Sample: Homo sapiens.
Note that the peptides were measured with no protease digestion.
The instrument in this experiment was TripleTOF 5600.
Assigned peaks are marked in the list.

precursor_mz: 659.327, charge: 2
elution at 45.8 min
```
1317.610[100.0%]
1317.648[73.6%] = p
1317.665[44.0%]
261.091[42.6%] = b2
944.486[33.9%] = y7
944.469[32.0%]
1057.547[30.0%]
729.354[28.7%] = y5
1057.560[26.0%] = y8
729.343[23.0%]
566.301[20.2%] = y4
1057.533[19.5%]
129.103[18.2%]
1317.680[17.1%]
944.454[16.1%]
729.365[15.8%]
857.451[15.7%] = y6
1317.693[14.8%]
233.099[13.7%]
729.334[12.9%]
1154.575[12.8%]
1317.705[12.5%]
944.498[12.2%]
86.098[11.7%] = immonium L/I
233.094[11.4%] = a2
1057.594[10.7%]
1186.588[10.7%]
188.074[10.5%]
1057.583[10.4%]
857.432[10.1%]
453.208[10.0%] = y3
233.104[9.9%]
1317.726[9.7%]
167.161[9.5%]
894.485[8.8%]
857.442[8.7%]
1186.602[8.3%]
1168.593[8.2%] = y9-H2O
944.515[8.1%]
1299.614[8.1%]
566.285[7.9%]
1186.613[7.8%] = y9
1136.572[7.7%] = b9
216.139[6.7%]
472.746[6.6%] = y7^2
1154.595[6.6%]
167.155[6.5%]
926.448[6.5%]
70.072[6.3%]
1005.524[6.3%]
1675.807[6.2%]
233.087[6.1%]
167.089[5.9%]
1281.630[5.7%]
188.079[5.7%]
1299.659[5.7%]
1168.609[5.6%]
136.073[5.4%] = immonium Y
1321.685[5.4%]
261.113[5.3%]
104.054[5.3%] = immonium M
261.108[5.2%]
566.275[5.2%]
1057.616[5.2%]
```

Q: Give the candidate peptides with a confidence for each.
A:
1. MELSKYLRDY - very strong